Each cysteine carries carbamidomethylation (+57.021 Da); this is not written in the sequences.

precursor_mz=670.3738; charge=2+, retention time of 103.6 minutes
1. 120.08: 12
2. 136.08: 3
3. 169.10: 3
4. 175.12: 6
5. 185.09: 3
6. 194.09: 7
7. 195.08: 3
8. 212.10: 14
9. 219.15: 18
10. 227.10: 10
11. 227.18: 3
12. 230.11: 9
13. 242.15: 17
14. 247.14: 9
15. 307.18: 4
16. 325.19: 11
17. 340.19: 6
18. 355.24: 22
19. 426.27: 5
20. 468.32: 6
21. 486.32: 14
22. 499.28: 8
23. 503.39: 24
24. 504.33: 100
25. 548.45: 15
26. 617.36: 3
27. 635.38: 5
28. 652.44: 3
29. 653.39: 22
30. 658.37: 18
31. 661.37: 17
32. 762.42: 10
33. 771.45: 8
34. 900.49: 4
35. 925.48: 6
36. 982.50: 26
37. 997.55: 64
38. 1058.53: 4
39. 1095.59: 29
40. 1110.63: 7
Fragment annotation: [(175.12, "y(1) +R"), (658.37, "y(5)"), (771.45, "y(6) +L"), (900.49, "y(7) +E"), (997.55, "y(8) +P"), (499.28, "y(8)²⁺"), (1110.63, "y(9) +I"), (230.11, "b(2) +QT"), (212.10, "b(2)-H2O"), (325.19, "b(3)-H2O"), (661.37, "p-H2O²⁺"), (340.19, "int IPE")]
Suggested sequence: QTIPELPWLSR
Certainty: secure, 99%
Next best: none
Modifications: none
Formula: C62H98N16O17
Matched intensity: 31%
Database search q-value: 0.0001
Protein: Aspartyl/glutamyl-tRNA(Asn/Gln) amidotransferase subunit B (gatB, P9WN61)
Location: 325-335
Species: Mycobacterium tuberculosis

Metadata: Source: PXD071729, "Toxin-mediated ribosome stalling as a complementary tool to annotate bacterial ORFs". The sample material stems from Mycobacterium tuberculosis H37Rv. The proteins had been digested by trypsin. The instrument was Orbitrap Eclipse.